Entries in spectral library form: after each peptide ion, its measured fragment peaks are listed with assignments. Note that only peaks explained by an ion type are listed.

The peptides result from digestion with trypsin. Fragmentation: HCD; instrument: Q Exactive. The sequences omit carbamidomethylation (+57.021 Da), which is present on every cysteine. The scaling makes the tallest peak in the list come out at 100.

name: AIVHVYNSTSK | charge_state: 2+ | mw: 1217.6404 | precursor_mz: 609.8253
m/z        Int. (%)   ion
================================
110.071    100        imm. H
129.102    54         y1-H2O
130.086    29         y1-NH3
136.076    11         imm. Y
147.112    34         y1
157.133    80         a2
185.128    79         b2
209.139    49         int(VH-CO)
216.134    8          y2-H2O
234.142    26         y2
237.134    82         int(VH)
335.192    16         y3
336.201    12         int(VHV)
393.260    12         a4
421.254    38         b4
468.230    81         y8++
517.764    15         y9++
520.323    19         b5
536.265    16         y5
699.326    64         y6
798.396    64         y7
935.455    25         y8
$$$$
Estimated confidence: 0.99

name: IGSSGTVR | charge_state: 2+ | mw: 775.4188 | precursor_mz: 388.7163
m/z        Int. (%)   ion
================================
112.086    4          imm. R-NH3
143.117    12         a2
158.092    8          y1-NH3
171.112    22         b2
175.118    51         y1
251.142    5          y5-H2O++
257.159    10         y2-NH3
274.187    5          y2
323.169    6          y7-H2O++
375.233    4          y3
432.254    14         y4
519.284    12         y5
606.319    30         y6
645.328    16         y7-H2O
646.319    8          y7-NH3
663.338    100        y7
$$$$
Estimated confidence: 0.99